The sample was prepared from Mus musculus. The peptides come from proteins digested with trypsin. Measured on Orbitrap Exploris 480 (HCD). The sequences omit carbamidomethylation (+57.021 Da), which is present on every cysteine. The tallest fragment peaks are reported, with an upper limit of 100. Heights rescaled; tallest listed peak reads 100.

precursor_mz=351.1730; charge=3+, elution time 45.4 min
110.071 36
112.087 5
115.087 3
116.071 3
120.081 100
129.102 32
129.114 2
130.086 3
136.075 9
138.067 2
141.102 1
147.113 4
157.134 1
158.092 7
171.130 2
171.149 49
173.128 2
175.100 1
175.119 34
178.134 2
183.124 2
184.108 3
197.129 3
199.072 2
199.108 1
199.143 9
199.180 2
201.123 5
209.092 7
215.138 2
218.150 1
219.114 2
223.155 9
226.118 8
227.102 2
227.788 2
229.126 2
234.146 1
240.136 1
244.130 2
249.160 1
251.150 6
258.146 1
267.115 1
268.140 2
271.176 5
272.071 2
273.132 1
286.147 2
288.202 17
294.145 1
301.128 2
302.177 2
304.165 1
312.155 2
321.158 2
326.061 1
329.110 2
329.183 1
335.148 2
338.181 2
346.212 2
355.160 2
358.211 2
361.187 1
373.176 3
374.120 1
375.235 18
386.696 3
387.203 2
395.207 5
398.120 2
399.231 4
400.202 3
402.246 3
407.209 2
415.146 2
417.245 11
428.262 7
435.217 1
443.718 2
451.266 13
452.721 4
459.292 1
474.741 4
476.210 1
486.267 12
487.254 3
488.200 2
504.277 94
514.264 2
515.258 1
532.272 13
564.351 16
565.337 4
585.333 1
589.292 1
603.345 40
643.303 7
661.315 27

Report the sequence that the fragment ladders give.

Converting the precursor at m/z 351.1730 (3+) to neutral mass gives 1050.497 Da.

Series: y; read from: C-terminus; start: water plus a proton (19.018):
y1 175.119: +156.101 = R
y2 288.202: +113.083 = L/I
y3 417.245: +129.043 = E
y4 532.272: +115.027 = D
y5 661.315: +129.043 = E
Last y ion to whole peptide (MH+): 390.19 = a gap (residues unknown)

That gives [390.19 Da]EDELR; these steps do not settle the rest. Any L could be I.

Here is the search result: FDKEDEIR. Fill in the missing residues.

390.19 = FDK (calculated 390.190)
Whole peptide: calculated 1050.498 Da, measured 1050.497.

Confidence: confident, 99%
Explained peaks: imm R-17 (112.09), imm F (120.08), imm R (129.11), y(1)-17 (158.09), y(1) (175.12), y(2)-17 (271.18), y(2) (288.20), int(EDE) (374.12), y(6)-17^2 (386.70), y(6)^2 (395.21), y(3)-18 (399.23), y(3) (417.25), y(7)-18^2 (443.72), y(7)^2 (452.72), int(DKED) (488.20), y(4)-18 (514.26), y(4) (532.27), y(5)-18 (643.30), y(5) (661.32)